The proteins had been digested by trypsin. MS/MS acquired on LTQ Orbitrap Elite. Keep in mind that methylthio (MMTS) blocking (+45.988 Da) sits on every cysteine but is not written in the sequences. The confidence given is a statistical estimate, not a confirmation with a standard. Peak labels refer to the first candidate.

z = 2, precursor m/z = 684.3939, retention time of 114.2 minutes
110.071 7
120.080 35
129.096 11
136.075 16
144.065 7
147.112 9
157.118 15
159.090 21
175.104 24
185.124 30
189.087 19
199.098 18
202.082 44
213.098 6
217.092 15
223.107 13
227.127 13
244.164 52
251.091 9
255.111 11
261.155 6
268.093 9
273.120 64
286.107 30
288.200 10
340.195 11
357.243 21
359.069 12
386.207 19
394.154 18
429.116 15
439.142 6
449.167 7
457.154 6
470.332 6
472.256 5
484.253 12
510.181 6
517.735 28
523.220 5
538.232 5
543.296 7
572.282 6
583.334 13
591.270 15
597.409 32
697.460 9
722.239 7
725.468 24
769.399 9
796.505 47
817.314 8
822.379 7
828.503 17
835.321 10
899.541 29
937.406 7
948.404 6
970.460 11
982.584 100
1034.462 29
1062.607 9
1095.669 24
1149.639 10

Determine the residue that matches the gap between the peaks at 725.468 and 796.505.
The difference is 71.037, which corresponds to alanine (A), residue mass 71.037.

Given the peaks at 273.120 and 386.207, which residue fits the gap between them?
The residue mass of leucine or isoleucine (L/I) is 113.084, which matches the gap of 113.087.

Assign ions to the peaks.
{"imm W": 159.090, "b2": 202.082, "b3-H2O": 255.111, "b3": 273.120, "y2": 288.200, "b4": 386.207, "b5": 572.282, "y5": 597.409, "y6": 725.468, "y7": 796.505, "y8": 982.584, "y9": 1095.669}

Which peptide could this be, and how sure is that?
  NSAIWAQPLVLR [high]

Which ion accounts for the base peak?
At m/z 982.584 the ion is y8, which denotes the last 8 residues (WAQPLVLR), charge 1+.